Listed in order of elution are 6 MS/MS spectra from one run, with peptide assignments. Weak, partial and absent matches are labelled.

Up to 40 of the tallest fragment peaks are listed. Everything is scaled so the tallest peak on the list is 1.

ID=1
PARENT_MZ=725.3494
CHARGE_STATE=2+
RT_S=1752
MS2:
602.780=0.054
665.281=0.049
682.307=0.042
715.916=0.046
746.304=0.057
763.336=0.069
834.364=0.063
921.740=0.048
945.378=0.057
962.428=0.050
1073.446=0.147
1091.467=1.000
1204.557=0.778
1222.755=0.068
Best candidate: none found
Precursor neutral mass: 1448.684 Da

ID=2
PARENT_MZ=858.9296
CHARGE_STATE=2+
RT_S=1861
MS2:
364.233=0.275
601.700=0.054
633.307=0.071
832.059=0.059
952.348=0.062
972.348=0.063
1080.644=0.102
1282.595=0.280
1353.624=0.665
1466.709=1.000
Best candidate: LHLAGYDSVQEEDLK (fairly confident)
Backbone bonds with an ion: 4 of 14; Precursor neutral mass: 1715.845 Da
Explained peaks: y5 = 633.31, y11 = 1282.60, y12 = 1353.62, y13 = 1466.71, b3 = 364.23

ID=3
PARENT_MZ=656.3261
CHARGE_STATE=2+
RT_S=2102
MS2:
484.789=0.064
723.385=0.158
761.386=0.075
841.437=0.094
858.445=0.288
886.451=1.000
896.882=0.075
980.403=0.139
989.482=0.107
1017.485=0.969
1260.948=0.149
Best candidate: GVLHTTGGYMIY (leaning)
Precursor neutral mass: 1310.638 Da
Explained peaks: b8 = 723.39, b9 = 886.45, b10 = 1017.49, a9 = 858.45, a10 = 989.48

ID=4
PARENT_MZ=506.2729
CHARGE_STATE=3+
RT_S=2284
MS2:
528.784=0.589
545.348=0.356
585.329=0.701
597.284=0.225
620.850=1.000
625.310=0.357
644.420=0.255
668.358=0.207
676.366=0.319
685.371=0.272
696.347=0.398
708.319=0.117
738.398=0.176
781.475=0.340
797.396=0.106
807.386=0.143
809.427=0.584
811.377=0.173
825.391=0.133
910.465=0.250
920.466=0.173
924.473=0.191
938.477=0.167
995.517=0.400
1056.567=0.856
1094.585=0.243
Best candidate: FEALGW(+31.99)HVIWVK (fairly confident)
Backbone bonds with an ion: 7 of 11; Precursor neutral mass: 1515.797 Da
Explained peaks: y4 = 545.35, y5 = 644.42, y6 = 781.48, y8 = 1056.57, y8++ = 528.78, y9++ = 585.33, y10++ = 620.85, y11++ = 685.37, y11-H2O++ = 676.37

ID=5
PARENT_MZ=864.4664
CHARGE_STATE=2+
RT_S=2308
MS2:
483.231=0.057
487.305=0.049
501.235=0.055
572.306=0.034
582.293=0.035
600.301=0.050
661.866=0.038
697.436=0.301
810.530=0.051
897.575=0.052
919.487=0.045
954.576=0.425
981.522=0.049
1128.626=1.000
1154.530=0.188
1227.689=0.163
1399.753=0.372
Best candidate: TGGLGDVC(+71.04)GSLPIALAGR (tentative)
Precursor neutral mass: 1726.918 Da
Explained peaks: y5 = 487.31, y7 = 697.44, y8 = 810.53, y10 = 954.58, y11 = 1128.63, y12 = 1227.69, y14 = 1399.75, b6 = 501.24, b7 = 600.30, b6-H2O = 483.23, b7-H2O = 582.29, a7 = 572.31

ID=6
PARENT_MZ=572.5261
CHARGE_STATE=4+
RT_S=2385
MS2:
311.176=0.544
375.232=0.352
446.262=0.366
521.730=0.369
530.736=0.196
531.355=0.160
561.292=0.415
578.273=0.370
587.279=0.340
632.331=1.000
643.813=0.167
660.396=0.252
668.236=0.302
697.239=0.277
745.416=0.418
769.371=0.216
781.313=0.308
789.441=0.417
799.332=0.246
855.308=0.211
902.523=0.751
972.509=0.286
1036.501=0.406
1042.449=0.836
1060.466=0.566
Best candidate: unknown
Precursor neutral mass: 2286.075 Da

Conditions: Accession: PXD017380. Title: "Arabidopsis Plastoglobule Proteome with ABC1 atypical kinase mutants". The origin of the sample is Arabidopsis thaliana. Sample details: strain: Col-0; time: 2.5 weeks growth; medium: soil, 16 hour photoperiod. Protein digestion was performed with trypsin. The data come from Q Exactive.